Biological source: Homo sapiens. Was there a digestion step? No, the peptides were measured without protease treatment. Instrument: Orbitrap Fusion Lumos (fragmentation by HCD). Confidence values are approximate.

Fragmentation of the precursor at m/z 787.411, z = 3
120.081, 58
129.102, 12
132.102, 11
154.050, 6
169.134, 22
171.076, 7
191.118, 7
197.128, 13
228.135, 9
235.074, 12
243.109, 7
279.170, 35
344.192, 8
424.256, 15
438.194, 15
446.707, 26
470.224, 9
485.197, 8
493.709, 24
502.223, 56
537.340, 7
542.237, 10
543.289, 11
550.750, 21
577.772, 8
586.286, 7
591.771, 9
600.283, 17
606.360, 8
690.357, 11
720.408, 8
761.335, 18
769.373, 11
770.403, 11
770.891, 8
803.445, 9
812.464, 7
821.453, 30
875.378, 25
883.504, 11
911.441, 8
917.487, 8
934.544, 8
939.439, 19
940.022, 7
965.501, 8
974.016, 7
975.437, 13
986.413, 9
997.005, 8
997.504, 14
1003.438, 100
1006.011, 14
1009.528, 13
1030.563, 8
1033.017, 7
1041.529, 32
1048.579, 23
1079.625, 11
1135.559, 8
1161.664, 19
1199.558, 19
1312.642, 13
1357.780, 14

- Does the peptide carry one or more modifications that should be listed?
  Yes, list oxidation on M2.

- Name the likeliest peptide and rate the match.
  SM(+15.99)ANRGQNQPVLNITNKQAFI (confidence 99%)

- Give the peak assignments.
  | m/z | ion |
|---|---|
| 120.081 | F immonium |
| 132.102 | y1 |
| 169.134 | internal PV-CO |
| 171.076 | b2-CH4SO |
| 197.128 | internal PV |
| 228.135 | internal LN |
| 235.074 | b2 |
| 243.109 | internal QN |
| 279.170 | y2 |
| 344.192 | internal TNK |
| 424.256 | internal PVLN |
| 438.194 | b8^2+ |
| 493.709 | b9-NH3^2+ |
| 502.223 | b9^2+ |
| 537.340 | internal PVLNI |
| 542.237 | b10-NH3^2+ |
| 550.750 | b10^2+ |
| 591.771 | b11-NH3^2+ |
| 600.283 | b11^2+ |
| 606.360 | y5 |
| 720.408 | y6 |
| 761.335 | b7 |
| 803.445 | y7-H2O |
| 821.453 | y7 |
| 875.378 | b8 |
| 934.544 | y8 |
| 939.439 | b9-CH4SO |
| 975.437 | a9 |
| 986.413 | b9-NH3 |
| 997.005 | b18-H2O^2+ |
| 997.504 | b18-NH3^2+ |
| 1003.438 | b9 |
| 1006.011 | b18^2+ |
| 1030.563 | y9-H2O |
| 1033.017 | b19-NH3^2+ |
| 1041.529 | b19^2+ |
| 1048.579 | y9 |
| 1135.559 | b11-CH4SO |
| 1161.664 | y10 |
| 1199.558 | b11 |
| 1312.642 | b12 |
| 1357.780 | y12 |

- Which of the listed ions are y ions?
  y1, y2, y5, y6, y7, y8, y9, y10 and y12.

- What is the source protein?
  Carbamoyl-phosphate synthase [ammonia], mitochondrial (CPS1, P31327), residues 312 to 332.